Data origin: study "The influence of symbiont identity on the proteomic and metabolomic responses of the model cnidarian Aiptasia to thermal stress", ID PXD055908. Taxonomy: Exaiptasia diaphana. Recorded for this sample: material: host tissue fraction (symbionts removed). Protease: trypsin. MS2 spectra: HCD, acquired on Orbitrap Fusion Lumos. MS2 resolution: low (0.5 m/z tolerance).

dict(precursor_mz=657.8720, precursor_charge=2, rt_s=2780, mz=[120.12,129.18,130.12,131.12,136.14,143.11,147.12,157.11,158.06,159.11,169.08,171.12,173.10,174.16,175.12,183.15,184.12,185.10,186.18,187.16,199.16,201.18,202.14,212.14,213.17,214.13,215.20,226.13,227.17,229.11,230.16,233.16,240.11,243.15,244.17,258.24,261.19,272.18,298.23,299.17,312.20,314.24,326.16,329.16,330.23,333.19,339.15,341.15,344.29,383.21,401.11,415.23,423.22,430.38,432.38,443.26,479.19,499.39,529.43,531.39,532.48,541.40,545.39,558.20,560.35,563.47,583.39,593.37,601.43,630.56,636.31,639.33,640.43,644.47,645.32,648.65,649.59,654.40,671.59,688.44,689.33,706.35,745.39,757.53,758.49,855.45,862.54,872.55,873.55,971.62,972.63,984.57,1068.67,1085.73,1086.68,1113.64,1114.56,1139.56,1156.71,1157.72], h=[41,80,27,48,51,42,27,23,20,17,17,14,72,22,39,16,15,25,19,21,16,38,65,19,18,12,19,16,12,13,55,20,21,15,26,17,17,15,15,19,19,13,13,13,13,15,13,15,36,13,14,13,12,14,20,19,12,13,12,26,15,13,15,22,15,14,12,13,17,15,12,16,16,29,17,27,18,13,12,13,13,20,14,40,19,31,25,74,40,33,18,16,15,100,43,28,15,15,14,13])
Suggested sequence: (+57.02)-TANVDLIVVGTR
Assignment confidence: probable, 85%
Competing matches: n/a
Chemical formula: C56H99N17O19
Mass error: -0.7 ppm
Matched intensity: 39%
Protein's organism: Exaiptasia diaphana
Residues whose order the peaks leave open: G10-T11
Ion assignments: 175.12 y1 +R, 333.19 y3 +GT, 432.38 y4 +V, 531.39 y5 +V, 644.47 y6 +I, 757.53 y7 +L, 872.55 y8 +D, 971.62 y9 +V, 1085.73 y10 +N, 1156.71 y11 +A, 159.11 b1 +(+57.02)-T, 230.16 b2 +A, 344.29 b3 +N, 443.26 b4 +V, 558.20 b5 +D, 157.11 y1-H2O, 258.24 y2-H2O, 1068.67 y10-NH3, 212.14 b2-H2O, 326.16 b3-H2O, 654.40 b6-NH3, 131.12 a1, 202.14 a2, 415.23 a4 or y4-NH3, 758.49 y7 13C, 873.55 y8 13C, 972.63 y9 13C, 1086.68 y10 13C, 1157.72 y11 13C